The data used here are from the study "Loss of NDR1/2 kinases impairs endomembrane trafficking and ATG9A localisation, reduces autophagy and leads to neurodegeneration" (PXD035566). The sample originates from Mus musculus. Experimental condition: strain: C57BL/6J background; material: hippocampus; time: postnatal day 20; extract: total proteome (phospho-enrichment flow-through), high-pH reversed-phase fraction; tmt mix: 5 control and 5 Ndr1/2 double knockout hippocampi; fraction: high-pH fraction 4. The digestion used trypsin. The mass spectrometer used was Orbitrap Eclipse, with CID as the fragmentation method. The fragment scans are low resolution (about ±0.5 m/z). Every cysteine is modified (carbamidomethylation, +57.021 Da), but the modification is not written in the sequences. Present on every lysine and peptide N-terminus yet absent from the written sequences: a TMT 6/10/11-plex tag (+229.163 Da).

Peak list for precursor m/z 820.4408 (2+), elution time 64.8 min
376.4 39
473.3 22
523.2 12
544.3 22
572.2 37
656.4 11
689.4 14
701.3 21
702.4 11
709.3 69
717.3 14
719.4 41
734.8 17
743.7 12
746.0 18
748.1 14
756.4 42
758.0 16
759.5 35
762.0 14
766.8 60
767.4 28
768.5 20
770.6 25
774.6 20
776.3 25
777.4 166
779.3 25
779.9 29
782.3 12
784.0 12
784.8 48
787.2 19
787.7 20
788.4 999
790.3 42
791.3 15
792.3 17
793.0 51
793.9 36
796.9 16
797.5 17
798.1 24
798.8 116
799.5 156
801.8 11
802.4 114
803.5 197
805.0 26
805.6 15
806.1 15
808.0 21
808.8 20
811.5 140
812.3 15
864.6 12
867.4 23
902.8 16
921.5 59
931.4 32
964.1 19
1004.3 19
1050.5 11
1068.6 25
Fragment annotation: y1 at 376.4 | y4 at 709.3 | y6 at 921.5 | y7 at 1068.6 | b3 at 473.3 | b4 at 572.2 | b5 at 719.4 | b7 at 931.4 | b5-H2O at 701.3 | a4 at 544.3 | a6 at 788.4 | prec-H2O++ at 811.5 | b5-H2O 13C at 702.4
Best match: ATAVM[Oxidation]PDGQ[Deamidated]FK
Estimated confidence: strong, 95%
Elemental formula: C67[13C]8H120N14[15N]2O22S; Monoisotopic mass: 1638.8693 Da; Explained intensity: 46%; Bonds covered: 5 of 10; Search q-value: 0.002; Protein match: Peroxiredoxin-1 (Prdx1, P35700); Protein positions: 17-27; Taxon: Mus musculus; Neutral mass: 1638.867 Da; Order not shown by the fragments: A1-A3, P6-D7, G8-F10